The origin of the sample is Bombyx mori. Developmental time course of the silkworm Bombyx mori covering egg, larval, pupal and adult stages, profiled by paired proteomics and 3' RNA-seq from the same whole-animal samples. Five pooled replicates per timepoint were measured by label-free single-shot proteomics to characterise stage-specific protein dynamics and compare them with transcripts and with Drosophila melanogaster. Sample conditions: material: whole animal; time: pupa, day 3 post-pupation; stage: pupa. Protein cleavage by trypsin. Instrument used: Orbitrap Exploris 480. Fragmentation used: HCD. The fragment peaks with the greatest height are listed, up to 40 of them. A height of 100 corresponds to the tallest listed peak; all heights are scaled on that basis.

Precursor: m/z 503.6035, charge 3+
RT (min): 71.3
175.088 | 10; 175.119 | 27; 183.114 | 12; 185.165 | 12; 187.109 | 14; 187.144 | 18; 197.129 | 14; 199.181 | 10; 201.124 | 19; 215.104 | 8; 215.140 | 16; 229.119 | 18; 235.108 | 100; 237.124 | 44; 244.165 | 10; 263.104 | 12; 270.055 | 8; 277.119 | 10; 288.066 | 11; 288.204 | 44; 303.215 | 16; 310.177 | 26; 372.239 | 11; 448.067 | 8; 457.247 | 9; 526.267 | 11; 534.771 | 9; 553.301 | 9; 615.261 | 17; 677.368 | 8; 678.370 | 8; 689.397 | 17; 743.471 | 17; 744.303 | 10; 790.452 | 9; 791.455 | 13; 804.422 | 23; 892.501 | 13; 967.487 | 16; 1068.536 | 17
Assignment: LDVLTYDTGKDLR
Match probability: 99%
Precursor error: +0.3 ppm
Matched intensity: 32%
Backbone bonds with an ion: 7 of 12
Source protein: Vitellogenin domain-containing protein (101743290, A0A8R2M810)
Location: 2800-2812
Species: Bombyx mori
Observed mass: 1507.789 Da
Labelled peaks: 175.119 -> y1; 201.124 -> a2; 229.119 -> b2; 288.204 -> y2; 310.177 -> b3-H2O; 534.771 -> y9 2+; 689.397 -> y6; 804.422 -> y7; 967.487 -> y8; 1068.536 -> y9